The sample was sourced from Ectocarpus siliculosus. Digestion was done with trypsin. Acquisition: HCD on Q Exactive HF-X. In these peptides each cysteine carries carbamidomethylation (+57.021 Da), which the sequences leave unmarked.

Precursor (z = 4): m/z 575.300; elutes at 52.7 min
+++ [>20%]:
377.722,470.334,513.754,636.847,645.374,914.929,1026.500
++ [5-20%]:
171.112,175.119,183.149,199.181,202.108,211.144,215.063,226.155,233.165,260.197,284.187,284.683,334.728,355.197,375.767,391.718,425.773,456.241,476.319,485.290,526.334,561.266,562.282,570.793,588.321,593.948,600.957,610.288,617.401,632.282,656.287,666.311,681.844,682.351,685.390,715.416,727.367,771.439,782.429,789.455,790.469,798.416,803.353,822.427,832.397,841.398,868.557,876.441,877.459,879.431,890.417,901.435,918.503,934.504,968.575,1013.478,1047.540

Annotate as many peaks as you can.
y2 +IK 260.197 | y4 +PL 470.334 | y5 +F 617.401 | y7 +GD 789.455 | y8 +E 918.503 | y9 +E 1047.540 | y10^2 +K 588.321 | y11^2 +P 636.847 | b5 645.374 | b6 +H 782.429 | b6^2 391.718 | b7^2 +E 456.241 | b8 +D 1026.500 | b8^2 513.754 | b9^2 +P 562.282 | b14^2 841.398 | b14^3 561.266 | b15^2 +F 914.929 | b15^3 610.288 | y7-H2O 771.439 | b11-H2O^2 681.844 | b14-H2O^2 832.397 | a2 233.165 | precursor-H2O^4 570.793 | int PL-CO 183.149 | int PL 211.144 | int PK 226.155 | int PKE 355.197 | int PKEEGD 656.287 | b11-H2O^2 M+1 682.351

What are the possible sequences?
FLRVEHEDPKEEGDFPLIK
Certainty: very strong, 99%

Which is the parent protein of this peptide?
Mercuric reductase A (Esi_0098_0083, D7G9I3), residues 150 to 168.

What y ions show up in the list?
y2, y4, y5, y7, y8, y9, y10 and y11.

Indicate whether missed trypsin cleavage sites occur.
Missed cleavage count: 2; located after R3 and K10.